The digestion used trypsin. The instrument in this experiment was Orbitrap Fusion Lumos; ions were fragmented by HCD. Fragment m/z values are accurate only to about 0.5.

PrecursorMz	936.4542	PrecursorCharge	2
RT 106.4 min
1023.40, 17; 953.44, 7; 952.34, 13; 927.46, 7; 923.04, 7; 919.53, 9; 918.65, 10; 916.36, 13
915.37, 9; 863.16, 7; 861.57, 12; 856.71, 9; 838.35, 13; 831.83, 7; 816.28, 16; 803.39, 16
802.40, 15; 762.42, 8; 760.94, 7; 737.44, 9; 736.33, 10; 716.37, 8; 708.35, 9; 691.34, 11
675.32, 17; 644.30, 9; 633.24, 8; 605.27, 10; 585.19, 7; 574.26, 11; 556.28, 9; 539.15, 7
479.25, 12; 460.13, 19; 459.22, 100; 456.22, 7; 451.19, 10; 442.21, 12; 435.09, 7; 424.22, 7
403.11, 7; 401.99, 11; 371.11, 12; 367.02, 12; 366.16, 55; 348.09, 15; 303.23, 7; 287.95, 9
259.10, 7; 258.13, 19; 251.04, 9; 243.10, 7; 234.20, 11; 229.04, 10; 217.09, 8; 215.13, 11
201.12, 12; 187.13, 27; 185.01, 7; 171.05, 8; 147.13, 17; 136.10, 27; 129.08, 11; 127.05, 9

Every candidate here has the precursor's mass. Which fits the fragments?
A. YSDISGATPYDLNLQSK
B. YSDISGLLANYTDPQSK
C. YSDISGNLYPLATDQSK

B, that is, YSDISGLLANYTDPQSK.

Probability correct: 99%
Peaks accounted for: 147.13 (y1), 234.20 (y2), 459.22 (y4), 574.26 (y5), 675.32 (y6), 838.35 (y7), 952.34 (y8), 1023.40 (y9), 251.04 (b2), 366.16 (b3), 479.25 (b4), 736.33 (b7), 129.08 (y1-H2O), 217.09 (y2-NH3), 442.21 (y4-NH3), 556.28 (y5-H2O), 348.09 (b3-H2O), 605.27 (b6-H2O), 451.19 (a4), 708.35 (a7), 927.46 (parent-H2O^2), 367.02 (b3 isotope), 460.13 (y4 isotope), 953.44 (y8 isotope)